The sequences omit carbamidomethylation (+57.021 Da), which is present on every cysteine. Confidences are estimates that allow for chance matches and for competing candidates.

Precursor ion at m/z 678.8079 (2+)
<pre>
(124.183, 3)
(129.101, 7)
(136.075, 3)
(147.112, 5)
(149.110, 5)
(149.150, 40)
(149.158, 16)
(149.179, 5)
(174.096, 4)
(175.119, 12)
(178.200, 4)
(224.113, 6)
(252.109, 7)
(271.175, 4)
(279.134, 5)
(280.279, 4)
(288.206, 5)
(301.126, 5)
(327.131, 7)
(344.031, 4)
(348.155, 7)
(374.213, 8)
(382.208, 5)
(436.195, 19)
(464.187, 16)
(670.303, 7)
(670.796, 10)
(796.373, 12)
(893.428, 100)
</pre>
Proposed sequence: PDNHPYCVGAAR, fairly high
Modifications: only the fixed ones | Formula: C57H85N19O18S | Calculated monoisotopic mass: 1355.6041 Da | Precursor error: -2.1 ppm | Cleavages seen: 5 of 11 | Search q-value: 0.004 | Protein: 2-hydroxyacyl-CoA lyase 1 (HACL1, Q9UJ83) | Location: 255-266 | Order not fixed by the main ion series: P1-N3, Y6-V8, G9-A11
Ion assignments: 893.43 y(8) | 436.20 a(4) | 464.19 b(4) | 175.12 y(1) | 796.37 y(7) | 374.21 y(4) | 327.13 b(3) | 252.11 int(NH) | 224.11 int(NH-CO) | 136.08 imm. Y

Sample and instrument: Taxon: Homo sapiens. Recorded for this sample: material: retinal pigment epithelium, organelle-enriched fraction; clinical group: no AMD (Minnesota Grading System stage 1). Protein digestion was performed with trypsin. The peptides were measured on Orbitrap Fusion Lumos.